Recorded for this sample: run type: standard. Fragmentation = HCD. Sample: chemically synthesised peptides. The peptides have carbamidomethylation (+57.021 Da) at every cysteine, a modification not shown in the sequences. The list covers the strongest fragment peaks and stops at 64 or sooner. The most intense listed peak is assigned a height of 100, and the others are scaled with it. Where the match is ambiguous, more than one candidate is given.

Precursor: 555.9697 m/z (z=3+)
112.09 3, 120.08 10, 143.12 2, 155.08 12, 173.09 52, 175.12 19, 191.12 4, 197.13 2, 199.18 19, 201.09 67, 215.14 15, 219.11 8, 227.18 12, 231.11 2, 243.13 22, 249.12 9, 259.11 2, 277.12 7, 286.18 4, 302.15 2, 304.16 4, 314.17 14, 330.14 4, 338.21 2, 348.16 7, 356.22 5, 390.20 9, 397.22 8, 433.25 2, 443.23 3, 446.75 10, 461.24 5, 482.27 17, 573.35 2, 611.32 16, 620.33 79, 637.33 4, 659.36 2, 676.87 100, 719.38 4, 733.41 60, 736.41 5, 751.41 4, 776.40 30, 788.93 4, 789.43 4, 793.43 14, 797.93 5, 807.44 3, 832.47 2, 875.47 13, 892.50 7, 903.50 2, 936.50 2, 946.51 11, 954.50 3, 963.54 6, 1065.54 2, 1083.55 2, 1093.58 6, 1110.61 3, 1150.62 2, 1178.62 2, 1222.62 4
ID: AEILEFAVGYLRER
How sure: 99%
Formula: C76H120N20O22; Calculated mass: 1664.8886 Da; Precursor mass error: -0.8 ppm; Share of listed intensity explained: 93%; Cleavages seen: 12 of 13; Observed mass: 1664.887 Da; Order not fixed by the main ion series: L11-R12
Interpreted peaks:
imm(R-NH3) 112.09
imm(F) 120.08
a2 173.09
y1 175.12
int(FA-CO) 191.12
int(IL-CO) 199.18
b2 201.09
int(EI-CO) 215.14
int(FA) 219.11
int(IL) 227.18
int(EI) 243.13
int(EF-CO) 249.12
int(EF-H2O) 259.11
int(EF) 277.12
a3 286.18
y2 304.16
b3 314.17
int(EFA-H2O) 330.14
int(EIL-H2O) 338.21
int(EFA) 348.16
int(EIL) 356.22
int(LEF) 390.20
y6++ 397.22
int(VGYL) 433.25
y3-NH3 443.23
y7++ 446.75
int(LEFA) 461.24
y8++ 482.27
y4 573.35
y10-H2O++ 611.32
y10++ 620.33
y11++ 676.87
y5-NH3 719.38
y12++ 733.41
y5 736.41
y6-NH3 776.40
y13-H2O++ 788.93
y13-H2O++ iso1 789.43
y6 793.43
y13++ 797.93
y7-NH3 875.47
y7 892.50
y8-NH3 946.51
y8 963.54
y9 1110.61
y10-NH3 1222.62